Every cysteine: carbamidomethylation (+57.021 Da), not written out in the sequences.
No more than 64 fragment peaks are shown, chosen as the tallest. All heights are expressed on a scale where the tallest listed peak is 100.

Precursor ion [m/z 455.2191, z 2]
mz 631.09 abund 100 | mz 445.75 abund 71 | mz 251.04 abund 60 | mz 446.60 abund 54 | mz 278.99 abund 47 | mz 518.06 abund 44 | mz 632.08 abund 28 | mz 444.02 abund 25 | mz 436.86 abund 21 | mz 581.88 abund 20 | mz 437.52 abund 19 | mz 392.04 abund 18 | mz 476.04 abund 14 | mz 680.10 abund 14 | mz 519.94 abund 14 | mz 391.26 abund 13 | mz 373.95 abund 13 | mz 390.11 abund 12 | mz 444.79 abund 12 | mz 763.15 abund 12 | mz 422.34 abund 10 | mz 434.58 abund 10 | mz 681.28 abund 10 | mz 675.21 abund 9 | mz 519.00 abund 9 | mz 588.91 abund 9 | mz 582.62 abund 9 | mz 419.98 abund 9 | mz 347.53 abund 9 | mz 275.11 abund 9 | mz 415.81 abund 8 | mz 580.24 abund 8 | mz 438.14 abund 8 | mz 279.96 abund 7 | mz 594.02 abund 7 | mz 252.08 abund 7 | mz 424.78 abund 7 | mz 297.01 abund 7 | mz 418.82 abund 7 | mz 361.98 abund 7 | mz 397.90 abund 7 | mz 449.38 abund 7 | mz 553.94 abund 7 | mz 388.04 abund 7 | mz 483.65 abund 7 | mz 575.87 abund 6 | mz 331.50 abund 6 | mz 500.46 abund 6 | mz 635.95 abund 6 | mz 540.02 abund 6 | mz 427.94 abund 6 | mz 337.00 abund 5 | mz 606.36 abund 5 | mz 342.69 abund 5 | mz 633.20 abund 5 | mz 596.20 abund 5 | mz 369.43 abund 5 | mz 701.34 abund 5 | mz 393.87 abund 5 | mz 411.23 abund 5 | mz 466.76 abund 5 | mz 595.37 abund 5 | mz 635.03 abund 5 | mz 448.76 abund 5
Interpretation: DYLQDQK
Posterior probability: 99%
Modified residues: none
Chemical formula: C39H60N10O15
Cleavages seen: 5 of 6
Source protein: Uncharacterized protein (KP509_36G010700, A0A8T2QB26)
Position in protein: 22-28
Species: Ceratopteris richardii
Peak identities:
  251.04 a2
  275.11 y2
  278.99 b2
  373.95 b3-H2O
  390.11 y3
  392.04 b3
  445.75 prec-H2O^2+
  518.06 y4
  519.00 y4 isotope
  519.94 b4
  631.09 y5
  632.08 y5 isotope
  635.03 b5
  763.15 b6

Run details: Sample organism: Ceratopteris richardii. Recorded for this sample: run type: fraction series; material: frond extract; extract: native extract, size exclusion chromatography. The digestion used trypsin. Data acquired on Orbitrap Fusion. Expect fragment mass errors of up to 0.5 m/z.